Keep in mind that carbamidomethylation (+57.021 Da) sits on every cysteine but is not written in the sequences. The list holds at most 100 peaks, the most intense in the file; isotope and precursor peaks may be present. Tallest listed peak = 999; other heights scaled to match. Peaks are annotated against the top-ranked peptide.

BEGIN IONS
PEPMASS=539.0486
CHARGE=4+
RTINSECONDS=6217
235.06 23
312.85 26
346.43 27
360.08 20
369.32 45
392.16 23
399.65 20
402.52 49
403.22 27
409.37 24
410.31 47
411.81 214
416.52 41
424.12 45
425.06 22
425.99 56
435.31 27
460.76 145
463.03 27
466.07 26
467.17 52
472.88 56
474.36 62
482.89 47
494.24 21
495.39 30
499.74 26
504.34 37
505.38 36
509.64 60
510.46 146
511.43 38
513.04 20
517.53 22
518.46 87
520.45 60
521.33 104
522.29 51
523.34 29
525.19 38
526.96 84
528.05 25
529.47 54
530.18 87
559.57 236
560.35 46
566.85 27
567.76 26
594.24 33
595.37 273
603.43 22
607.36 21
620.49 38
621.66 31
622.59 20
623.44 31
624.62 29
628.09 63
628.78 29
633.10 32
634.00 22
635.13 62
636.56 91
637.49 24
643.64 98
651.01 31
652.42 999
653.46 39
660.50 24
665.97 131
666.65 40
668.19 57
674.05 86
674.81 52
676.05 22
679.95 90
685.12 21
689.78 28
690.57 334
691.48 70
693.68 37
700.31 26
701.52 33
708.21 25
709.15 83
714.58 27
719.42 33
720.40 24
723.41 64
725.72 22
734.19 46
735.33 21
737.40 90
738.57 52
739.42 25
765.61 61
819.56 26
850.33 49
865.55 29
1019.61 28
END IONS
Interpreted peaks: [(518.46, "y10++"), (595.37, "b12++ or a6"), (652.42, "y13++ or b13++")]
Leading candidate: NDGK[Label:13C(6)15N(2)]ISILVLGADK[Label:13C(6)15N(2)]AQGGQSR[Label:13C(6)15N(4)] - 0.30; or something unlisted - 0.70
Observed mass: 2152.165 Da

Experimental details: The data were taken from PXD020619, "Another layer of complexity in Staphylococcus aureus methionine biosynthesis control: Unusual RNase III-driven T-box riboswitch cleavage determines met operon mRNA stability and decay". Sample organism: Staphylococcus aureus subsp. aureus str. Newman. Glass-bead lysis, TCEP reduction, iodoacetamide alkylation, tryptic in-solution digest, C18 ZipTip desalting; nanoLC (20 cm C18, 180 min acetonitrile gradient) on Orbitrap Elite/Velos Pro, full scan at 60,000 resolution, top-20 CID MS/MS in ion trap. Digestion protease: trypsin. Fragmentation: CID. MS2 resolution: low (0.5 m/z tolerance).